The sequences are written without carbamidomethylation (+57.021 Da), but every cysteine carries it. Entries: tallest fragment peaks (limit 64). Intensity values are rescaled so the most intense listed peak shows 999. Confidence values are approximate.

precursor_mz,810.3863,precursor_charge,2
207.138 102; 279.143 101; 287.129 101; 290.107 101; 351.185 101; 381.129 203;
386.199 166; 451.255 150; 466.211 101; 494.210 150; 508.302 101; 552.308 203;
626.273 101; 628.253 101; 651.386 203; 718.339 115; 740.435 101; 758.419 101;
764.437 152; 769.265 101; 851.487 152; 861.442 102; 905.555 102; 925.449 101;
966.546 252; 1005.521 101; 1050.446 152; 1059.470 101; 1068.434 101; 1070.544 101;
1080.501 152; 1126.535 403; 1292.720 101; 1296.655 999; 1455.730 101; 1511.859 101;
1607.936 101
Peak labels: [(451.26, "y3 +IYR"), (552.31, "y4 +T"), (651.39, "y5 +V"), (851.49, "y7 +SI"), (1126.54, "y9 +CD"), (1296.66, "y11 +GL"), (381.13, "b3 +YCG"), (494.21, "b4 +L"), (769.27, "b6 +CD"), (1068.43, "b9 +SIV"), (1050.45, "b9-18"), (466.21, "a4")]
Peptide call: YCGLCDSIVTIYR (prob. 99%)
Chemical formula: C70H110N18O22S2
Calculated mass: 1618.7483 Da
Precursor error: +6.0 ppm
Explained intensity: 50%
Backbone bonds with an ion: 7 of 12
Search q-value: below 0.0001
Protein match: Mitochondrial carrier homolog 2 (Mtch2, Q791V5)
Order not fixed by the main ion series: Y1-C2, C5-D6, S7-I8, I11-R13

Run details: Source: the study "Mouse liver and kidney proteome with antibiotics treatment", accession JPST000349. This sample is of Mus musculus origin. enzyme=trypsin. Spectra were acquired on TripleTOF 5600.